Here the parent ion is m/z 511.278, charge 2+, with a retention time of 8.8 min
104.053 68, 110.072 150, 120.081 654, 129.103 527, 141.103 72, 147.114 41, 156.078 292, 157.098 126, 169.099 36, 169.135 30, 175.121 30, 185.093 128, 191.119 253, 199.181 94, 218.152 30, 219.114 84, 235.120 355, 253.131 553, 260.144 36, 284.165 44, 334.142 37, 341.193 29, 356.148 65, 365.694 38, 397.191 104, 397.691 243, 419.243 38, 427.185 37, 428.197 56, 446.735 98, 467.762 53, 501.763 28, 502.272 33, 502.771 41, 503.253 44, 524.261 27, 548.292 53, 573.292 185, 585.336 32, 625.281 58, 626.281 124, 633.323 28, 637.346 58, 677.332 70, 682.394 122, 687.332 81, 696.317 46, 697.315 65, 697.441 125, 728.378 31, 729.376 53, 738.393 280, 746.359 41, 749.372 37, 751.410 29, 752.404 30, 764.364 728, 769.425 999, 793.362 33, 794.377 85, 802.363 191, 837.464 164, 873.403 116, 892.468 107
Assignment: SPVTLRDPH 0.99
Modified residues: none; Monoisotopic mass: 1020.5352 Da; Cleavages seen: 7 of 8; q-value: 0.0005; Species: Acididesulfobacillus acetoxydans; Specificity: one end was not made by the enzyme; Order taken from the database: R6-D7
Peak labels:
104.053 68 ?, 110.072 150 immonium H, 120.081 654 ?, 129.103 527 ?, 141.103 72 ?, 147.114 41 ?, 156.078 292 y1, 157.098 126 a2, 169.099 36 ?, 169.135 30 ?, 175.121 30 ?, 185.093 128 b2, 191.119 253 ?, 199.181 94 ?, 218.152 30 ?, 219.114 84 ?, 235.120 355 y2-H2O, 253.131 553 y2, 260.144 36 ?, 284.165 44 b3, 334.142 37 ?, 341.193 29 ?, 356.148 65 ?, 365.694 38 ?, 397.191 104 ?, 397.691 243 ?, 419.243 38 ?, 427.185 37 ?, 428.197 56 ?, 446.735 98 ?, 467.762 53 y8 2+, 501.763 28 ?, 502.272 33 precursor-H2O 2+, 502.771 41 ?, 503.253 44 ?, 524.261 27 y4, 548.292 53 ?, 573.292 185 ?, 585.336 32 ?, 625.281 58 ?, 626.281 124 ?, 633.323 28 ?, 637.346 58 y5, 677.332 70 ?, 682.394 122 int PVTLRD, 687.332 81 ?, 696.317 46 ?, 697.315 65 ?, 697.441 125 ?, 728.378 31 ?, 729.376 53 ?, 738.393 280 y6, 746.359 41 ?, 749.372 37 ?, 751.410 29 b7-H2O, 752.404 30 b7-NH3, 764.364 728 ?, 769.425 999 b7, 793.362 33 ?, 794.377 85 ?, 802.363 191 ?, 837.464 164 y7, 873.403 116 ?, 892.468 107 ?

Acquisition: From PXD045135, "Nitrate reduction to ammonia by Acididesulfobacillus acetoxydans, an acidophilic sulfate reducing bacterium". The sample was taken from Acididesulfobacillus acetoxydans. Sample conditions: strain: DSM 29876; material: cells; medium: anoxic basal medium with glycerol and yeast extract; time: mid-exponential phase; treatment: sulfate as electron acceptor (20 mM sulfate). Proteolysis was carried out with trypsin. Which instrument and fragmentation? Orbitrap Exploris 480 and HCD.